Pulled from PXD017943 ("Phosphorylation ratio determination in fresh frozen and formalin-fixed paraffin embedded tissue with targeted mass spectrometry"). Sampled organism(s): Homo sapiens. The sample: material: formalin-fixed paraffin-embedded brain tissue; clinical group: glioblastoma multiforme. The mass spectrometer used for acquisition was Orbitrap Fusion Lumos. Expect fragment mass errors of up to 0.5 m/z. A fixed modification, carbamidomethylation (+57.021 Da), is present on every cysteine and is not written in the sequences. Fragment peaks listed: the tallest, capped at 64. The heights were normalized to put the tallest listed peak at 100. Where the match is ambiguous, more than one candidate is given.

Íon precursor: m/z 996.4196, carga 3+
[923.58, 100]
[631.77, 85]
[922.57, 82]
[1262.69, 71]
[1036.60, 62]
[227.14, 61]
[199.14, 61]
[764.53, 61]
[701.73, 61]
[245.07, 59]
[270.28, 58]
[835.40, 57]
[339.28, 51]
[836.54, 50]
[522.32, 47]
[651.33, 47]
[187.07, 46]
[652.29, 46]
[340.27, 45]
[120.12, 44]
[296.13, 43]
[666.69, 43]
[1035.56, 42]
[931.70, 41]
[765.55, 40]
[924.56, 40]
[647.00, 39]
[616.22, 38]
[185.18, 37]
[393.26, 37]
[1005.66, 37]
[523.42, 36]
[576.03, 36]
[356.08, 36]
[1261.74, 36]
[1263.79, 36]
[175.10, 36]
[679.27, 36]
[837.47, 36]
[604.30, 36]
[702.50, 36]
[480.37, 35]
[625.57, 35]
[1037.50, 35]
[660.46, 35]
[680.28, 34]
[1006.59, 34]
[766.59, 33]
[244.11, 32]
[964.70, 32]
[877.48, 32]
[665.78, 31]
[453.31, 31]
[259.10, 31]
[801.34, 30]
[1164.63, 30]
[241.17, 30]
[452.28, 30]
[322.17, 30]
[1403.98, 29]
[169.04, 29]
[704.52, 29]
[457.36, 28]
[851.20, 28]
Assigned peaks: 922.57 y8; 764.53 y6; 270.28 b2; 835.40 y7; 339.28 b3-H3PO4; 522.32 y4; 651.33 y5; 120.12 immonium F; 1035.56 y9; 393.26 y3; 1261.74 y11; 175.10 y1; 679.27 b5; 660.46 b13-H3PO4 2+; 877.48 b7-H3PO4; 1164.63 y10; 452.28 b4-H3PO4; 322.17 y2
Peptide candidates:
* RLS(+79.97)LES(+79.97)EGAGEGAAAS(+79.97)PELSALEEAFR (confidence 0.99)
Modifications: phosphorylation on S3, phosphorylation on S6 and phosphorylation on S16; Elemental formula: C116H190N33O53P3; Mass error: -1.0 ppm; Explained intensity: 29%; Bonds covered: 13 of 26; From protein: Tubulin polymerization-promoting protein (TPPP, O94811); Protein positions: 30-56; Taxon: Homo sapiens; Observed mass: 2986.237 Da; Stretches of unproven order: R1-L2, S3-E5, S6-S16